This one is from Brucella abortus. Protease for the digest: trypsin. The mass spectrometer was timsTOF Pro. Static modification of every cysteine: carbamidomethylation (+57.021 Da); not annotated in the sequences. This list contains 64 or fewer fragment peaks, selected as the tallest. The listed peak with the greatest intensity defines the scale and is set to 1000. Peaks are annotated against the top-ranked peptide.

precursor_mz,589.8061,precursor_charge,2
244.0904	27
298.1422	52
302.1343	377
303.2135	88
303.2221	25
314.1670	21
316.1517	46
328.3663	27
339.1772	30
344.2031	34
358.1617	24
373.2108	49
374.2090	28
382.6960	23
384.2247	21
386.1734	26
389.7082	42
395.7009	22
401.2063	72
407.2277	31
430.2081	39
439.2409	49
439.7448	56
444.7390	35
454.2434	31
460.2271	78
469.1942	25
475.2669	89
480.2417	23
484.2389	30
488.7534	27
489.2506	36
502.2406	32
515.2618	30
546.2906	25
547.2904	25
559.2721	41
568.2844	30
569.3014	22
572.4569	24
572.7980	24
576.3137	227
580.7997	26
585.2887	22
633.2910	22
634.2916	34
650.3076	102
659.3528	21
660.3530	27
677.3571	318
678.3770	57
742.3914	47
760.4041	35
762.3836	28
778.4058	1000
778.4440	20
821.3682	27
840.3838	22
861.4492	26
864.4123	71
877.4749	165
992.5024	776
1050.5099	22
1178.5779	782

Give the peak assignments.
303.21 → y2 +RK
475.27 → y4 +GD
576.31 → y5 +T
677.36 → y6 +T
339.18 → y6(2+)
778.41 → y7 +T
389.71 → y7(2+)
877.47 → y8 +V
439.24 → y8(2+)
992.50 → y9 +D
546.29 → y10(2+) +V
302.13 → b3 +SVD
401.21 → b4 +V
659.35 → y6-H2O
760.40 → y7-H2O
484.24 → b5-H2O
585.29 → b6-H2O
373.21 → a4
580.80 → parent-H2O(2+)
298.14 → internal-DVT-H2O
316.15 → internal-DVT
430.21 → internal-TGDR

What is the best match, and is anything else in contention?
  SVDVTTTGDRK [99%]

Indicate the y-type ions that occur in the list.
y2, y4, y5, y6, y7, y8, y9 and y10.